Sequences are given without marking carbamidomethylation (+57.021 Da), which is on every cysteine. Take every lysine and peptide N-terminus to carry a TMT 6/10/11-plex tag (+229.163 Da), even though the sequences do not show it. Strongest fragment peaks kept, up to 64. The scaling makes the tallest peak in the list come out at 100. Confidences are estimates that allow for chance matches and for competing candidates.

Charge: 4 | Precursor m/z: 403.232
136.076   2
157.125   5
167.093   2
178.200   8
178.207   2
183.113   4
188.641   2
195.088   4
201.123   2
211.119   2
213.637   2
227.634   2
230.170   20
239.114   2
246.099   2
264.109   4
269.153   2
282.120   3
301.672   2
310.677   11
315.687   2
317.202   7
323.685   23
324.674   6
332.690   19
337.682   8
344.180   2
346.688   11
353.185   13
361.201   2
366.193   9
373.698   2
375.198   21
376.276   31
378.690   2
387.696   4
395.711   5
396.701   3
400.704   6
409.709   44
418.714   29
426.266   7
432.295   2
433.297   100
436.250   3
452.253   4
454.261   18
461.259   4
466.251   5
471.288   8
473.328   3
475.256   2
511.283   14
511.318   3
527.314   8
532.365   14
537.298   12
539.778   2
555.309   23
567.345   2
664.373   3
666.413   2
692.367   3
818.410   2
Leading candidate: SHTHGSLEVGK 99%
Modifications: only the fixed ones
Molecular formula: C64[13C]8H118N18[15N]2O21
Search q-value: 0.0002
Organism: Mus musculus
Assignments: 167.093 HG-CO internal; 183.113 SL-H2O internal; 188.641 y1++; 195.088 HG internal; 201.123 SL internal; 211.119 HT-CO internal; 227.634 b2++; 230.170 intact tag; 239.114 HT internal; 264.109 HGS-H2O internal; 269.153 b3-H2O++; 282.120 HGS internal; 317.202 b1+; 337.682 b4-H2O++; 346.688 b4++; 366.193 b5-H2O++; 375.198 b5++; 376.276 y1+; 409.709 b6-H2O++; 418.714 b6++; 426.266 a2+; 433.297 y2+; 436.250 b2-H2O+; 454.261 b2+; 466.251 b7-H2O++; 475.256 b7++; 527.314 a3+; 532.365 y3+; 537.298 b3-H2O+; 539.778 b8++; 555.309 b3+; 664.373 a4+; 692.367 b4+; 818.410 b6-H2O+

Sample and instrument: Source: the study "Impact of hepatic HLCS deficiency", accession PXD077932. Sample origin: Mus musculus. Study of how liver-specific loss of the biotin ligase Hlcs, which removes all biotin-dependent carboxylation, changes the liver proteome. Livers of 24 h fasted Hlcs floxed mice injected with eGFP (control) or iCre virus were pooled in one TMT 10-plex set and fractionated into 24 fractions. The sample: run type: fraction series; material: liver; genotype: Hlcs floxed; time: 24 h fasted; tmt mix: eGFP-injected control and iCre-injected Hlcs liver knockout; fraction: 1. Protein cleavage by trypsin. The mass spectrometer used was Orbitrap Fusion Lumos, with HCD as the fragmentation method.